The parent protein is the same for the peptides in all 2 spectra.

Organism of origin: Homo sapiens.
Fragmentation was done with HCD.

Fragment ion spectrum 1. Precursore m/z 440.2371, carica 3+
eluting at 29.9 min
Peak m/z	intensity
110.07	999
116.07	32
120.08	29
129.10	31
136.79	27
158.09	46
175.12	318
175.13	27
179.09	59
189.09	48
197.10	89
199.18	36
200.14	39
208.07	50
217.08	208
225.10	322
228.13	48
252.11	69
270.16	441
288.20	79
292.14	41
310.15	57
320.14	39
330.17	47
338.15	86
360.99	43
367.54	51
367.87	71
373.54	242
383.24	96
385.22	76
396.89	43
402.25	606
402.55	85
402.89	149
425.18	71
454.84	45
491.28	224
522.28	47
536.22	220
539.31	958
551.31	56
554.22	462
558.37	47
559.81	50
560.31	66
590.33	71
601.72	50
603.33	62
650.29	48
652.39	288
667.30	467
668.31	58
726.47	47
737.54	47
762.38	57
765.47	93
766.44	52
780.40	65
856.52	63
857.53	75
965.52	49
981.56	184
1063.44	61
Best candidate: [Acetyl]-ASHSELIHNLR (99%)
Peak labels: immonium H at 110.07; y1-NH3 at 158.09; y1 at 175.12; internal SE-CO at 189.09; internal SH-CO at 197.10; internal NL-CO at 200.14; internal SE at 217.08; internal SH at 225.10; internal NL at 228.13; internal HN at 252.11; y4++ at 270.16; y2 at 288.20; a3 at 310.15; b3-H2O at 320.14; internal SEL at 330.17; b3 at 338.15; y9+++ at 373.54; y6++ at 383.24; y3-NH3 at 385.22; y3 at 402.25; y10+++ at 402.55; b4 at 425.18; y8++ at 491.28; y4-NH3 at 522.28; b5-H2O at 536.22; y4 at 539.31; y9-NH3++ at 551.31; b5 at 554.22; y9++ at 559.81; y9++ M+1 at 560.31; y10++ at 603.33; y5 at 652.39; b6 at 667.30; b7-H2O at 762.38; y6 at 765.47; b7 at 780.40; y8 at 981.56

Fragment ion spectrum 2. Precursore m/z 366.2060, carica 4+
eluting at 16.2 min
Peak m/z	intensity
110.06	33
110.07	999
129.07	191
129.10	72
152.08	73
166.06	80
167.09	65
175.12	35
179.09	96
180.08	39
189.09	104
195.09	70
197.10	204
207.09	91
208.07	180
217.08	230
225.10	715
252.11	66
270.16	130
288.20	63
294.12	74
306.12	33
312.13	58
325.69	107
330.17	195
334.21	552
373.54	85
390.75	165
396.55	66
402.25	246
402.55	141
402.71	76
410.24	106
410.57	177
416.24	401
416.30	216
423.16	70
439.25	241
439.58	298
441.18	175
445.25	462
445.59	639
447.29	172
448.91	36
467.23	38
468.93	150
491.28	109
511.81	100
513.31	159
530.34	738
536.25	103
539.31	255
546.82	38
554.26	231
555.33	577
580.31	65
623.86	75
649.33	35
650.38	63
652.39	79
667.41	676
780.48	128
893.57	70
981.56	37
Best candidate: GASHSELIHNLRK (99%)
Peak labels: immonium H at 110.07; b2 at 129.07; y1-H2O at 129.10; internal SE-CO at 189.09; internal SH-CO at 197.10; internal SH-H2O at 207.09; internal SE at 217.08; internal SH at 225.10; internal HN at 252.11; internal SHS-H2O at 294.12; internal SHS at 312.13; y5-NH3++ at 325.69; internal SEL at 330.17; y5++ at 334.21; y6++ at 390.75; y10+++ at 416.24; y3 at 416.30; internal SHSE at 441.18; y11+++ at 445.25; y11+++ M+1 at 445.59; y7++ at 447.29; internal HSEL at 467.23; y12+++ at 468.93; y8++ at 511.81; y4-NH3 at 513.31; y4 at 530.34; y9-NH3++ at 546.82; y9++ at 555.33; y10++ at 623.86; y5-NH3 at 650.38; y5 at 667.41; y6 at 780.48; y7 at 893.57

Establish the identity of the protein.
Protein-L-isoaspartate(D-aspartate) O-methyltransferase (PCMT1, P22061).

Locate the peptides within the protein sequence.
GASHSELIHNLRK (7-19), ASHSELIHNLR (8-18).

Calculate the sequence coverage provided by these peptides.
Sequence coverage is 6% (13 of 227 residues).